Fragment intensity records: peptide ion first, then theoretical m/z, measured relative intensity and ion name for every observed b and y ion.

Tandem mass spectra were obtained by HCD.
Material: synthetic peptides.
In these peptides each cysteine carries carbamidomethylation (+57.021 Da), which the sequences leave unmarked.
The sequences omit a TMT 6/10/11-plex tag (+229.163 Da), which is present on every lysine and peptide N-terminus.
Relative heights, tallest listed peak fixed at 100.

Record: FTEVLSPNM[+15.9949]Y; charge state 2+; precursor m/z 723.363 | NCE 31
182.081	1	y1
329.117	13	y2
377.239	4	b1
443.159	5	y3
478.286	3	b2
540.212	30	y4
607.329	27	b3
627.244	9	y5
706.397	52	b4
819.481	72	b5
906.513	100	b6
1003.566	1	b7
1117.609	11	b8

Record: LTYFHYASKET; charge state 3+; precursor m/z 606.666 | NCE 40
343.254	17	b1
444.302	45	b2
446.250	21	b5++
527.782	4	b6++
532.782	2	y7++
606.366	18	y3
607.365	95	b3
693.398	28	y4
754.434	100	b4
764.435	43	y5
891.493	6	b5
927.498	23	y6
1064.557	2	y7

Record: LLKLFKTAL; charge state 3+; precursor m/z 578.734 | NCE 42
132.102	8	y1
203.139	5	y2
343.254	100	b1
407.302	47	b3++
456.338	47	b2
463.844	48	b4++
537.378	33	b5++
639.931	30	y7++
661.445	35	y4
696.473	58	y8++
808.513	46	y5
813.596	14	b3
921.597	33	y6
1073.749	9	b5

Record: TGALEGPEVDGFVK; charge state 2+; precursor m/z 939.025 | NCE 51
331.218	45	b1
376.276	28	y1
388.239	100	b2
459.276	94	b3
475.344	8	y2
572.361	22	b4
622.413	1	y3
679.434	4	y4
701.403	12	b5
758.425	8	b6
984.520	1	b8